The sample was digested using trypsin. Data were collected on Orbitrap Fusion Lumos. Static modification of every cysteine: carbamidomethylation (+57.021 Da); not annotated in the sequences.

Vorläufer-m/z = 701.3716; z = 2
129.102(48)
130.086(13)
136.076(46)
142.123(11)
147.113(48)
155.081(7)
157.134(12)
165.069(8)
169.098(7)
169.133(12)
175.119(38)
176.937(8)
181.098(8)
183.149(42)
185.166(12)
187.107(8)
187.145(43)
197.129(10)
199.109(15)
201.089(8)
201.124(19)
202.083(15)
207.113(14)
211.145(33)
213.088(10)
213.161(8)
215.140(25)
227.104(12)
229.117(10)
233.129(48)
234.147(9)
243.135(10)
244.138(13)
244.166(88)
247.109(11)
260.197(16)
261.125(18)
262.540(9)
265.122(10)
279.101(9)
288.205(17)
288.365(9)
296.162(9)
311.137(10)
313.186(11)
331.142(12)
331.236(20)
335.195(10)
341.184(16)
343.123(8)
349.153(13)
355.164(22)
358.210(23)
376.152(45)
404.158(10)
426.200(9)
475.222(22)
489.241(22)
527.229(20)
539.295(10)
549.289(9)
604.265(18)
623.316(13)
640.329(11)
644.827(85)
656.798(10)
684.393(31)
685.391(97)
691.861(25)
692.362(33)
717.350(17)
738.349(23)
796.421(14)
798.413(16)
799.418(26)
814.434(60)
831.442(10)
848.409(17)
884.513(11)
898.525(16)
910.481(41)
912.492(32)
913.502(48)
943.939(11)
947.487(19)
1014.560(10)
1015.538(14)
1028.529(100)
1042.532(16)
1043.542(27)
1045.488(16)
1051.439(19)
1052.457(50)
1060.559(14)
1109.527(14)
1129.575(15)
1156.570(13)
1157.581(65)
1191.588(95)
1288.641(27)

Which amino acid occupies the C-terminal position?
Lysine, symbol K.

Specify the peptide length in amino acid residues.
Number of residues: 12.

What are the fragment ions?
- y1 +K, 147.11
- y2 +L, 260.20
- y3 +A, 331.24
- y6 +PEQ, 685.39
- y7 +E, 814.43
- y8 +V, 913.50
- y9 +D, 1028.53
- y10 +Y, 1191.59
- y11 +P, 1288.64
- y11^2, 644.83
- b2 +LP, 211.15
- b4 +YD, 489.24
- b6 +VE, 717.35
- y1-18, 129.10
- y1-17, 130.09
- y7-18, 796.42
- a2, 183.15
- p-18^2, 692.36
- int QAL, 313.19
- int PEQ, 355.16
- int PYD, 376.15
- int PEQA, 426.20
- int PYDV, 475.22
- int PYDVE, 604.27
- immonium Y, 136.08

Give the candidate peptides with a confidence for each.
LPYDVEPEQALK (prob. 0.99)

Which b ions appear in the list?
b2, b4 and b6.

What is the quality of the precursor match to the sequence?
Referenced to the computed m/z of 701.3666, the error is +7.1 ppm.

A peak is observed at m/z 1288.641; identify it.
Assignment for m/z 1288.641: y11, i.e. the last 11 residues (PYDVEPEQALK), charge 1+.